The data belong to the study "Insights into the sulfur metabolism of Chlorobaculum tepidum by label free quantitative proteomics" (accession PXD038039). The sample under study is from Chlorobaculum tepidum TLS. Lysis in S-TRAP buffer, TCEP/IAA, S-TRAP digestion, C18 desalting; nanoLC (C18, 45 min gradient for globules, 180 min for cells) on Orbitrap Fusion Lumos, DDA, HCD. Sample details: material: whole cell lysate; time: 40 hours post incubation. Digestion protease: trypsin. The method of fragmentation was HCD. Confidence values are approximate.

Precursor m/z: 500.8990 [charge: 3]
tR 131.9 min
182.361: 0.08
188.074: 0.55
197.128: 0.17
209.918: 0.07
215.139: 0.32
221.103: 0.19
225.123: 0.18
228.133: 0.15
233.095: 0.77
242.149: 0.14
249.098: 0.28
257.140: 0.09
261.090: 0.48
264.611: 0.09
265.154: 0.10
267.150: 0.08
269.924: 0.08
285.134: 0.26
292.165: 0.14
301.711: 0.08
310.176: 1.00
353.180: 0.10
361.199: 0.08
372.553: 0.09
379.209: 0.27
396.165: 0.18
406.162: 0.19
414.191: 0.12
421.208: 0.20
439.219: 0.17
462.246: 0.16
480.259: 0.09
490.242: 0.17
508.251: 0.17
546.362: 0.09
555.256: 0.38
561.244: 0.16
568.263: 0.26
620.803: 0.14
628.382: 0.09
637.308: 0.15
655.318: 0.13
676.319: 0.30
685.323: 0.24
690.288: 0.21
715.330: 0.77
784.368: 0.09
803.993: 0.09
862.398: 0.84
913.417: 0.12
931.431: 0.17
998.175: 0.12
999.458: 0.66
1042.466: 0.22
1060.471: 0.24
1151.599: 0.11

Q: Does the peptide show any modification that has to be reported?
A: The answer is no.

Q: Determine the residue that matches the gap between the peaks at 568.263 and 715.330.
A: The gap equals 147.067 and corresponds to phenylalanine (F), which has a residue mass of 147.068.

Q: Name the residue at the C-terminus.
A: K, that is, lysine.

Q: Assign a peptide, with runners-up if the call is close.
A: MELQHFFEEYK, confident

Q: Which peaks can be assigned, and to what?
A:
y2: 310.176
y3: 439.219
y4: 568.263
y5: 715.330
y6: 862.398
y7: 999.458
y9(2+): 620.803
y10(2+): 685.323
b2: 261.090
y2-H2O: 292.165
y3-H2O: 421.208
y8-H2O(2+): 555.256
y10-H2O(2+): 676.319
a2: 233.095
int LQ: 242.149
int HF-CO: 257.140
int HF: 285.134
int LQH: 379.209
int FEE: 406.162
int ELQH: 508.251
int HFFE: 561.244

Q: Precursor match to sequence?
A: Since the calculated m/z is 500.8991, the error works out to -0.2 ppm.